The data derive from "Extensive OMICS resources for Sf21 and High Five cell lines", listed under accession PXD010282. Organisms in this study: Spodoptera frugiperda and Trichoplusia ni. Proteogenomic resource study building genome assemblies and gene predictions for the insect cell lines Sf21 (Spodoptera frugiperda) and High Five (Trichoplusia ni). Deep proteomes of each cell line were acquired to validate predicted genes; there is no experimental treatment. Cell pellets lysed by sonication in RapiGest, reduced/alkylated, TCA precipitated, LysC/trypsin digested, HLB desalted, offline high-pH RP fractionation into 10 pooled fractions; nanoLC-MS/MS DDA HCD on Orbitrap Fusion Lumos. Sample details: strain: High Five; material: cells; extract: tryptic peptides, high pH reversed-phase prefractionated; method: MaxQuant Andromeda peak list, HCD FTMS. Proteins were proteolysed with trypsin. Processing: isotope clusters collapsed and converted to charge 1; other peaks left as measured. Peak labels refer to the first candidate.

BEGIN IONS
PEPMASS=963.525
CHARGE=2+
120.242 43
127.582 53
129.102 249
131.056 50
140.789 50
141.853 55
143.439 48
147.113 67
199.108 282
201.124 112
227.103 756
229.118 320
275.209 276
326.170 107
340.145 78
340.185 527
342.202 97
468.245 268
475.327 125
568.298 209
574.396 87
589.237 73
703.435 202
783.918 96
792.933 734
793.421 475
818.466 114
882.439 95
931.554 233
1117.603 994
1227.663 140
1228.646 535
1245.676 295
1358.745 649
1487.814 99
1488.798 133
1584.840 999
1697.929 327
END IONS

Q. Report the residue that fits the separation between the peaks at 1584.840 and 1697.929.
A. Here the gap is 113.089, a match for leucine or isoleucine (L/I) with its residue mass of 113.084.

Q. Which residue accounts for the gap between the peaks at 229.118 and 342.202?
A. The difference is 113.084, which corresponds to leucine or isoleucine (L/I), residue mass 113.084.

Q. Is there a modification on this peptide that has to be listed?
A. No modifications to list.

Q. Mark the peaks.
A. 129.102 y1-H2O | 147.113 y1 | 199.108 internal PE-CO | 201.124 a2 | 227.103 internal PE | 229.118 b2 | 275.209 y2 | 326.170 internal DLP | 340.185 internal LPE | 342.202 b3 | 468.245 internal PELQ | 475.327 y4 | 568.298 b5 | 574.396 y5 | 703.435 y6 | 783.918 y14-H2O^2+ | 792.933 y14^2+ | 818.466 y7 | 931.554 y8 | 1117.603 y10 | 1227.663 y11-H2O | 1228.646 y11-NH3 | 1245.676 y11 | 1358.745 y12 | 1487.814 y13 | 1584.840 y14 | 1697.929 y15

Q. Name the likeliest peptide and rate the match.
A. LDLPELQGEIDEVSIKK
Probability: 0.99
Other contenders: none

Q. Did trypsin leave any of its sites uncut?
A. Cleavage was missed after K16, for a total of 1.

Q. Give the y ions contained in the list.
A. y1, y2, y4, y5, y6, y7, y8, y10, y11, y12, y13, y14 and y15.